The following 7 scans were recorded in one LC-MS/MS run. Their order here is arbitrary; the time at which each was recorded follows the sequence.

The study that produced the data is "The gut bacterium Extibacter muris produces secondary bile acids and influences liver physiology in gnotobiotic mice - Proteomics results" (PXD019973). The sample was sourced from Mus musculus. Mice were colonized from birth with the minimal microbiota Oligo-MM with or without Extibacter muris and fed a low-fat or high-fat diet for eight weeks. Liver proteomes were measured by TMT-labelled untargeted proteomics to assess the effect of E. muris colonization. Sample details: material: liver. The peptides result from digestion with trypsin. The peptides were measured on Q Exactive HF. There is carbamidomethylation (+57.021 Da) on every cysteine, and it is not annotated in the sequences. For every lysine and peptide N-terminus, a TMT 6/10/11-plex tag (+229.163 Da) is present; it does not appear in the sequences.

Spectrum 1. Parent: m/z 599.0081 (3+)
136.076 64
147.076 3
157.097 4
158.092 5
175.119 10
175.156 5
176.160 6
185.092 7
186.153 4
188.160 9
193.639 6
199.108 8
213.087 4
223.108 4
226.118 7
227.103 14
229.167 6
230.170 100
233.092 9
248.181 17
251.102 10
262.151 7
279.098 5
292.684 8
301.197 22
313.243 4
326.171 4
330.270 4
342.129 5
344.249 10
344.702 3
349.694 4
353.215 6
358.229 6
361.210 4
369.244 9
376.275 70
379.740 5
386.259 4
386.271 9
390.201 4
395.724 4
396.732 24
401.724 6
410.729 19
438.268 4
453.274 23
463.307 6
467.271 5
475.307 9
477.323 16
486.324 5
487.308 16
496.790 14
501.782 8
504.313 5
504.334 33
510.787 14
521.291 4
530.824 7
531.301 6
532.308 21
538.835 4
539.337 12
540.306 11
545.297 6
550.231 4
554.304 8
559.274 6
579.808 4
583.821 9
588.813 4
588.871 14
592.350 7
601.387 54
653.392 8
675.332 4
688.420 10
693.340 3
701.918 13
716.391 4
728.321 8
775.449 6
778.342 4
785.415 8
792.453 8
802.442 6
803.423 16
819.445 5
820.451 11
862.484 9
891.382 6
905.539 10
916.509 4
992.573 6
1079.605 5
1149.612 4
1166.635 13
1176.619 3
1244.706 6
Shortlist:
* RYPSSISSSPQK (99%)
Fragment matches: imm. Y (136.076), internal-PS-CO (157.097), internal-PS (185.092), b1(2+) (193.639), internal-PQ (226.118), tag ion (230.170), y3-NH3(2+) (292.684), y3(2+) (301.197), y1 (376.275), b1 (386.271), b5-H2O(2+) (401.724), b5(2+) (410.729), b6(2+) (467.271), y2-H2O (486.324), y2-NH3 (487.308), b7-H2O(2+) (501.782), y2 (504.334), b7(2+) (510.787), b2-NH3 (532.308), b8-H2O(2+) (545.297), b8(2+) (554.304), internal-PSSISS (559.274), b9-H2O(2+) (588.813), y3 (601.387), y4 (688.420), b4-NH3 (716.391), y5 (775.449), a5 (792.453), b5-H2O (802.442), b5-NH3 (803.423), b5 (820.451), y6 (862.484), b6-NH3 (916.509), b9-H2O (1176.619)
RT (min): 40.1

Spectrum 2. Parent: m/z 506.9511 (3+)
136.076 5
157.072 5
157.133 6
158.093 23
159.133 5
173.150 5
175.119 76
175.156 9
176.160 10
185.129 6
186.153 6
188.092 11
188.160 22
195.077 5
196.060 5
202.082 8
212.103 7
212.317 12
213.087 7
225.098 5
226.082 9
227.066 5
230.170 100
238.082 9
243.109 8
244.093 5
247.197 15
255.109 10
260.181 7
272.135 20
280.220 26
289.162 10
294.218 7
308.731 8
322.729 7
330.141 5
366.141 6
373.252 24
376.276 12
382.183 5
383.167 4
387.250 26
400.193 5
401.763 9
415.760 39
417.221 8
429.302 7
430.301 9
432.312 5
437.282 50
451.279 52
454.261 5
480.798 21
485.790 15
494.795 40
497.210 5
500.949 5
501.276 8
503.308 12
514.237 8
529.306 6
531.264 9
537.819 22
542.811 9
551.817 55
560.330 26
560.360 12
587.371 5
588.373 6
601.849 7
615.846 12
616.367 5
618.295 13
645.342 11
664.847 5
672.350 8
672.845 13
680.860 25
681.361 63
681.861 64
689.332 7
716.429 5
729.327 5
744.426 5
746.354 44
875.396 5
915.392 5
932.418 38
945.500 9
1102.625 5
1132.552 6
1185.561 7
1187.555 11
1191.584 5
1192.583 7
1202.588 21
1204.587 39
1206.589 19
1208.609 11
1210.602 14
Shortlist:
* KGEGASNQNR (99%)
Fragment matches: y1-NH3 (158.093), y1 (175.119), internal-GEG-H2O (226.082), tag ion (230.170), internal-GEG (244.093), y2-NH3 (272.135), y2 (289.162), b1(2+) (294.218), b2(2+) (322.729), internal-SNQ (330.141), b3(2+) (387.250), y3-NH3 (400.193), b4(2+) (415.760), y3 (417.221), b5(2+) (451.279), b6-H2O(2+) (485.790), b6(2+) (494.795), p-H2O(3+) (500.949), p-NH3(3+) (501.276), y4-NH3 (514.237), y4 (531.264), b7-H2O(2+) (542.811), b7(2+) (551.817), b8(2+) (615.846), y5 (618.295), y6 (689.332), y7-NH3 (729.327), y7 (746.354), y8 (875.396), y9-NH3 (915.392), y9 (932.418), b7 (1102.625)
RT (min): 17.0

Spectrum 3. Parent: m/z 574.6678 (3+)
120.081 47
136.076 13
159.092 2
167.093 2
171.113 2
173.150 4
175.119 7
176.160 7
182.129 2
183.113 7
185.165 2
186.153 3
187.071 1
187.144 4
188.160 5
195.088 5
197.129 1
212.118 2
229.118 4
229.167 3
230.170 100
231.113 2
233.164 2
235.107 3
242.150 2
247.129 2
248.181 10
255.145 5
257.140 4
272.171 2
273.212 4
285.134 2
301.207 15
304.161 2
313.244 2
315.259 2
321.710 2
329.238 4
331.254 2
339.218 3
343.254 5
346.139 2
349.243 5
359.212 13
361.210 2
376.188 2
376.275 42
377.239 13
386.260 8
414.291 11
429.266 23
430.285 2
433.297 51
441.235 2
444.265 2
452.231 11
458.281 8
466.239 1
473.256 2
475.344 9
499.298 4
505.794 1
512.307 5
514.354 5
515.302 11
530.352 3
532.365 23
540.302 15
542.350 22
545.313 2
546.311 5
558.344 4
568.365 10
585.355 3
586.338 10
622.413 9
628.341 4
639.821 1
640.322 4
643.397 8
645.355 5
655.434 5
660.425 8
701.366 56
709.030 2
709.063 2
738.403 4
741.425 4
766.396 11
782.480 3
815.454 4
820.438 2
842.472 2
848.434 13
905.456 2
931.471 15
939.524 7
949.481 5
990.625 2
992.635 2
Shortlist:
* EVGADFTIQVGK (99%)
Fragment matches: imm. F (120.081), internal-AD (187.071), tag ion (230.170), internal-IQ (242.150), b1 (359.212), y1 (376.275), y6-NH3(2+) (429.266), a2 (430.285), y2 (433.297), b2 (458.281), y3-H2O (514.354), b3 (515.302), y3 (532.365), a4 (558.344), b4 (586.338), y4-NH3 (643.397), y4 (660.425), b5 (701.366), a6 (820.438), b6 (848.434), b7-H2O (931.471), b7 (949.481)
RT (min): 78.6

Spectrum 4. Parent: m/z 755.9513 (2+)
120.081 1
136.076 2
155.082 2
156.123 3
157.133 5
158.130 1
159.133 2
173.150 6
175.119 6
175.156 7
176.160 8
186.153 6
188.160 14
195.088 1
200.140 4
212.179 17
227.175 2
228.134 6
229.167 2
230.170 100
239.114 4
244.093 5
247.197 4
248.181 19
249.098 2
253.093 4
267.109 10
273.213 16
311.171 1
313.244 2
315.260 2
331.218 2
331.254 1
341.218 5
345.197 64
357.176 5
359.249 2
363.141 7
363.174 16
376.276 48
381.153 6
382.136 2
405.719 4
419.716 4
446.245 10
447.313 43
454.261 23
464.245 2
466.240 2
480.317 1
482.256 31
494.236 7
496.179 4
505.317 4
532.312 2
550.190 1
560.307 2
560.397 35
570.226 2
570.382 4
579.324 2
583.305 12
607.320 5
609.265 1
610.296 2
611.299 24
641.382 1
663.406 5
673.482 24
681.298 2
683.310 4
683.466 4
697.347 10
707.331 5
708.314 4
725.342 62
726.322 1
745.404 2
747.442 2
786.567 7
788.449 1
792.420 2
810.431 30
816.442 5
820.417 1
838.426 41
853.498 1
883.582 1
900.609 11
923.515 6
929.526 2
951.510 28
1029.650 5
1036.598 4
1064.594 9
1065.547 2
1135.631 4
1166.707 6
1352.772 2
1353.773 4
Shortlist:
* DHENIIIAK (99%)
Fragment matches: internal-NI-CO (200.140), internal-II (227.175), internal-NI (228.134), tag ion (230.170), internal-HE-CO (239.114), internal-EN (244.093), internal-HE-H2O (249.098), internal-HE (267.109), internal-NII (341.218), b1 (345.197), internal-ENI (357.176), y1-NH3 (359.249), internal-HEN-H2O (363.141), b4(2+) (363.174), y1 (376.276), internal-HEN (381.153), b5(2+) (419.716), y2 (447.313), a2 (454.261), b2-H2O (464.245), b2 (482.256), internal-HENI (494.236), y3 (560.397), a3 (583.305), b3 (611.299), y4 (673.482), a4 (697.347), b4-H2O (707.331), b4-NH3 (708.314), b4 (725.342), p-NH3(2+) (747.442), y5 (786.567), a5 (810.431), b5-H2O (820.417), b5 (838.426), y6-NH3 (883.582), y6 (900.609), a6 (923.515), b6 (951.510), y7 (1029.650), a7 (1036.598), b7 (1064.594), b8 (1135.631), y8 (1166.707)
RT (min): 51.4

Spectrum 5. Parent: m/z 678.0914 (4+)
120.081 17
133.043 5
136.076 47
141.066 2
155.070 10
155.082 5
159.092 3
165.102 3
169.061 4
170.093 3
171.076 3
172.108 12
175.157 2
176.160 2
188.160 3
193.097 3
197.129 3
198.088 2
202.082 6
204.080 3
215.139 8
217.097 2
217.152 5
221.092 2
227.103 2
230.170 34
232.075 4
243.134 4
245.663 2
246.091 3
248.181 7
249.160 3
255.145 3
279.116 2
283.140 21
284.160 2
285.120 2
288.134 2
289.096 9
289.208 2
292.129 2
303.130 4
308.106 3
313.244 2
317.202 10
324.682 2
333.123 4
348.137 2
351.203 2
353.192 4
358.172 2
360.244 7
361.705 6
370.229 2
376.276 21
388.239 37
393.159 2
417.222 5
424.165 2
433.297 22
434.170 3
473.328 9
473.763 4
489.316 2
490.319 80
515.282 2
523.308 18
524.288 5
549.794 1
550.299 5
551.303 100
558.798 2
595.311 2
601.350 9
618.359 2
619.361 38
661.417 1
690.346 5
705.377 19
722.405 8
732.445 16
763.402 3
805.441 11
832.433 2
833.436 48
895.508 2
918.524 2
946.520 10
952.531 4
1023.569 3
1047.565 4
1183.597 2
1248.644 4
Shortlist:
* SAYPGQITSNMFCAGYLEGGK (99%)
Fragment matches: imm. F (120.081), imm. C(cam) (133.043), imm. Y (136.076), internal-PG (155.082), internal-GY-CO (193.097), internal-IT-H2O (197.129), internal-SN (202.082), internal-CA-CO (204.080), internal-IT (215.139), y2(2+) (217.152), internal-GY (221.092), tag ion (230.170), internal-CA (232.075), internal-LE (243.134), y3(2+) (245.663), internal-NM (246.091), internal-MF (279.116), internal-PGQ (283.140), internal-TSN-H2O (285.120), internal-CAG (289.096), a1 (289.208), internal-AGY (292.129), internal-TSN (303.130), internal-FC (308.106), b1 (317.202), internal-SNM (333.123), a2 (360.244), b2-H2O (370.229), y1 (376.276), b2 (388.239), internal-NMF (393.159), y2 (433.297), internal-TSNM (434.170), y3 (490.319), a3 (523.308), b3 (551.303), y4-H2O (601.350), y4 (619.361), b5 (705.377), y5 (732.445), a6 (805.441), b6 (833.436), y6 (895.508), a7 (918.524), b7 (946.520), y7 (952.531), y8 (1023.569), b8 (1047.565), y9 (1183.597), b10 (1248.644)
RT (min): 90.8

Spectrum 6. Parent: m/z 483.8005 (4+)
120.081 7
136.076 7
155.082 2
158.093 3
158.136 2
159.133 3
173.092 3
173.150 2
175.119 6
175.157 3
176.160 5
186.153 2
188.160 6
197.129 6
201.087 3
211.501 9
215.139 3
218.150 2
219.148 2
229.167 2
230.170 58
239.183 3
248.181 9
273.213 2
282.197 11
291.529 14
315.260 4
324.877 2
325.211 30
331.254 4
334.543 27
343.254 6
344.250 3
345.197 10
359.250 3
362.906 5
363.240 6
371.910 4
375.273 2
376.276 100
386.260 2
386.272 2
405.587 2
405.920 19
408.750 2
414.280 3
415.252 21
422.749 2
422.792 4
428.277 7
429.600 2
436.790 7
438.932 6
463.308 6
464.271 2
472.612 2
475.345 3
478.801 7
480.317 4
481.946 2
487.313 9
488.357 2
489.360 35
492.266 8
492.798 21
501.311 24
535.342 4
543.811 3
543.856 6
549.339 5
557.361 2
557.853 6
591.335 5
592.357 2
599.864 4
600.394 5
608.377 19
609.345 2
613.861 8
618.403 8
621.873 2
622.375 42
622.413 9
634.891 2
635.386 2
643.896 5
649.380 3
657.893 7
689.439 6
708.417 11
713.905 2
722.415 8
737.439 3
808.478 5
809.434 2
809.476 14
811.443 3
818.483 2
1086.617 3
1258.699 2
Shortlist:
* RKEEIEAEIK (99%)
Fragment matches: internal-EA-CO (173.092), internal-EA (201.087), tag ion (230.170), b3(3+) (291.529), b4(3+) (334.543), y1-NH3 (359.250), y1 (376.276), b1 (386.272), b6(3+) (415.252), b3-NH3(2+) (428.277), b3(2+) (436.790), b7(3+) (438.932), b8(3+) (481.946), y2 (489.360), b4-NH3(2+) (492.798), b4(2+) (501.311), b5-NH3(2+) (549.339), b5(2+) (557.853), y3-H2O (600.394), b6-NH3(2+) (613.861), y3 (618.403), b6(2+) (622.375), b7-NH3(2+) (649.380), b7(2+) (657.893), y4 (689.439), b8-NH3(2+) (713.905), b8(2+) (722.415), y5 (818.483)
RT (min): 50.0

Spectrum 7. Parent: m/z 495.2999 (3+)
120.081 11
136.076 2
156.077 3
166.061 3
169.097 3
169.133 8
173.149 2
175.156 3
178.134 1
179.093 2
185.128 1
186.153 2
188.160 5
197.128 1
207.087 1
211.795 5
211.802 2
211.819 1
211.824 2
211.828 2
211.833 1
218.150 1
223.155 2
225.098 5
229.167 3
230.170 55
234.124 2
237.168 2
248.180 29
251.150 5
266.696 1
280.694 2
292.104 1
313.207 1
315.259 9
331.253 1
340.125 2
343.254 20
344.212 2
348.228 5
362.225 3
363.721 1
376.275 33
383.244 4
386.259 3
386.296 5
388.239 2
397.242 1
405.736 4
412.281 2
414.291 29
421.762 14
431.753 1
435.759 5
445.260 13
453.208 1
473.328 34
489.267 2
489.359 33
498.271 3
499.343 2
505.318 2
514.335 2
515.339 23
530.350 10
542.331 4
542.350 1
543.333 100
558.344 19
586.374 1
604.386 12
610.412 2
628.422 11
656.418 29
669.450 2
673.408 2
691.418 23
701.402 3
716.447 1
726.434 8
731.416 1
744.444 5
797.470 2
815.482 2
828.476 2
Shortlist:
* LAELHSDLK (99%)
Fragment matches: internal-HS-H2O (207.087), internal-LH-CO (223.155), internal-HS (225.098), tag ion (230.170), internal-LH (251.150), a1 (315.259), internal-HSD (340.125), b1 (343.254), y1 (376.275), a2 (386.296), b5-H2O(2+) (388.239), b5(2+) (397.242), y5-H2O(2+) (405.736), b2 (414.291), b6-H2O(2+) (431.753), internal-LHSD (453.208), b7-H2O(2+) (489.267), y2 (489.359), b7(2+) (498.271), a3 (515.339), b3 (543.333), y3-H2O (586.374), y3 (604.386), a4 (628.422), b4 (656.418), y4-H2O (673.408), y4 (691.418), y5 (828.476)
RT (min): 59.1